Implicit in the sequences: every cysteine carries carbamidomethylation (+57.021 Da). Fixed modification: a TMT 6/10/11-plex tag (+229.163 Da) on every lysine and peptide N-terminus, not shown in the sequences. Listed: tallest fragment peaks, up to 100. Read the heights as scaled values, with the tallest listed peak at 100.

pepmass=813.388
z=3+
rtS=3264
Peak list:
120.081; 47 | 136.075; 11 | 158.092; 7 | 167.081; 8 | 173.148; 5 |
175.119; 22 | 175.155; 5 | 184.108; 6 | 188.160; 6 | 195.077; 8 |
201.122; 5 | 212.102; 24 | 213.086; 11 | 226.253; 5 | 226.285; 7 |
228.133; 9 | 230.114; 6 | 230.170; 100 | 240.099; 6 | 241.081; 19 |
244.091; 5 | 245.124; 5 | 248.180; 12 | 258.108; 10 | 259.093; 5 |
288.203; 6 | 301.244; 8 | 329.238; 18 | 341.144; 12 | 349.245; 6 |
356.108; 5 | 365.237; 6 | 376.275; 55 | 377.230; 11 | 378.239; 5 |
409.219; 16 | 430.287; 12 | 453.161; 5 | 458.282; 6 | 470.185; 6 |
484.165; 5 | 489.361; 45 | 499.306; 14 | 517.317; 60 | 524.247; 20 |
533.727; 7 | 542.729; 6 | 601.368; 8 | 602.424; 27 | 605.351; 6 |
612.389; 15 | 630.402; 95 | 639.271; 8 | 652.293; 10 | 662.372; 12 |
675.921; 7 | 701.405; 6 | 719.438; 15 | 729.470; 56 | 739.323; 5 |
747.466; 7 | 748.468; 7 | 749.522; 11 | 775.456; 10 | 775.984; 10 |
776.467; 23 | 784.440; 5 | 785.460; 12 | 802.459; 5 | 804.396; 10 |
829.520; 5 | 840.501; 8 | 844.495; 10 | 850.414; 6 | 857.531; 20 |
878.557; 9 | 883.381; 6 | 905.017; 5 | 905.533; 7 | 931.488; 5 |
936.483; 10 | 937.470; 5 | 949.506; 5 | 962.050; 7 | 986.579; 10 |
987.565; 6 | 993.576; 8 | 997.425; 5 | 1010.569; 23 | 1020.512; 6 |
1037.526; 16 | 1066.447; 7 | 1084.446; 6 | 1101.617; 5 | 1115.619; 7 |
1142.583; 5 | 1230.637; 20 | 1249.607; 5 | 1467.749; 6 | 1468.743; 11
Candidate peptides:
#1 FCDSSGNSFAVTGYDLAEIR, fairly confident
Molecular formula: C103[13C]4H161N26[15N]O36S; Theoretical neutral mass: 2437.1423 Da; Intensity explained: 22%; Backbone bonds with an ion: 10 of 19; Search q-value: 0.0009; Source protein: WD repeat-containing protein 54 (WDR54, Q9H977); Residues: 310-329; Species: Homo sapiens; Order not fixed by the main ion series: F1-D3, S5-G6, F9-V11, G13-D15, L16-E18
Interpreted peaks: 120.08 is imm F, 136.08 is imm Y, 158.09 is y1-NH3, 175.12 is y1, 230.17 is whole tag, 288.20 is y2, 349.25 is a1, 601.37 is y5, 652.29 is b3, 739.32 is b4, 850.41 is y16++, 883.38 is b6, 936.48 is y8, 997.43 is b7, 1020.51 is y9-NH3, 1037.53 is y9, 1066.45 is b8-H2O, 1084.45 is b8

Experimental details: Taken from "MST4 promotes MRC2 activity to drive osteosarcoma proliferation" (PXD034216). The biological material was derived from Homo sapiens. The study examines how the kinase MST4 drives osteosarcoma cell proliferation. SaOS-2 osteosarcoma cells overexpressing MST4 were compared with empty-vector control cells (three dish replicates each) by TMT-labelled quantitative proteomics, with follow-up PRM validation and siRNA knockdown of candidate proteins. Sample details: strain: SaOS-2; material: osteosarcoma cells; tmt mix: MST4 overexpression and empty vector control, three replicates each. Peptides were produced with trypsin as the protease. Mass spectrometer Orbitrap Fusion, fragmentation HCD.